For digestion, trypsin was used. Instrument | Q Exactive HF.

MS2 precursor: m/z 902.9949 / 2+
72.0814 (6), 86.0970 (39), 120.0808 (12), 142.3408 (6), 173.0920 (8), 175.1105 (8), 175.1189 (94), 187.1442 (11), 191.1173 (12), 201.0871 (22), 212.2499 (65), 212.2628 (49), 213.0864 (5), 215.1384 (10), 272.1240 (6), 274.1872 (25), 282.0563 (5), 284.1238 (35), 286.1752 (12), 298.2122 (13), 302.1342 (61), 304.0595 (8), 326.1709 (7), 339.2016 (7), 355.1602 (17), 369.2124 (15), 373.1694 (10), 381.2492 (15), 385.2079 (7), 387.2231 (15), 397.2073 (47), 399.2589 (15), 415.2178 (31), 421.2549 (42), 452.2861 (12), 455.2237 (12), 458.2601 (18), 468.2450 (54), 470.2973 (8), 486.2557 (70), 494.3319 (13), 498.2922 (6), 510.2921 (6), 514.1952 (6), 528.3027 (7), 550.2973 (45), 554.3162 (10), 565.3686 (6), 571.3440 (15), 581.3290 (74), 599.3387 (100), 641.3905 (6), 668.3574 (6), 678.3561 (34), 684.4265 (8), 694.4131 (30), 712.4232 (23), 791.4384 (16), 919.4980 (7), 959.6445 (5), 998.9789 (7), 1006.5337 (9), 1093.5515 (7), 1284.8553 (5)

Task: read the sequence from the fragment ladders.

The precursor is at m/z 902.9949, its charge is 2+, and its neutral mass is 1803.975 Da.

The y ladder begins at 19.018 (water plus a proton) and is read from the C-terminus:
y1 175.1189: +156.1011 = R
y2 274.1872: +99.0683 = V
y3 421.2549: +147.0677 = F
y4 550.2973: +129.0424 = E
y5 678.3561: +128.0588 = Q
y6 791.4384: +113.0823 = L/I
y7 919.4980: +128.0596 = Q
y8 1006.5337: +87.0357 = S
The last y ion falls 798.45 short of MH+, which corresponds to a gap, not read here

The b series goes from the N-terminus, and its starting value is a proton (1.007):
b2 201.0871: +200.0798 = possibly A + E (order not shown)
b3 302.1342: +101.0471 = T
b4 415.2178: +113.0836 = L/I
b5 486.2557: +71.0379 = A
b6 599.3387: +113.0830 = L/I
b7 712.4232: +113.0845 = L/I

The complement of y 1006.5337 lies 87.03 from b 712.4232: S

The steps fix [200.0798 Da]TLALLSSQLQEFVR, where a mass stands for residues that they leave open. I and L are not distinguished.

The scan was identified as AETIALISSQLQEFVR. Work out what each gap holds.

Gap 200.0798 -> AE (200.080)
Its calculated mass is 1803.973 Da, and the precursor gives 1803.975.

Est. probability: 99%
Marked peaks:
  175.1189 y1
  274.1872 y2
  421.2549 y3
  550.2973 y4
  678.3561 y5
  791.4384 y6
  919.4980 y7
  1006.5337 y8
  201.0871 b2
  302.1342 b3
  415.2178 b4
  486.2557 b5
  599.3387 b6
  712.4232 b7
  284.1238 b3-H2O
  397.2073 b4-H2O
  468.2450 b5-H2O
  581.3290 b6-H2O
  694.4131 b7-H2O
  173.0920 a2
  387.2231 a4
  458.2601 a5
  571.3440 a6
  684.4265 a7
  187.1442 int. TI-CO
  215.1384 int. TI
  286.1752 int. TIA
  298.2122 int. IAL
  399.2589 int. TIAL
  72.0814 imm V
  86.0970 imm L/I
  120.0808 imm F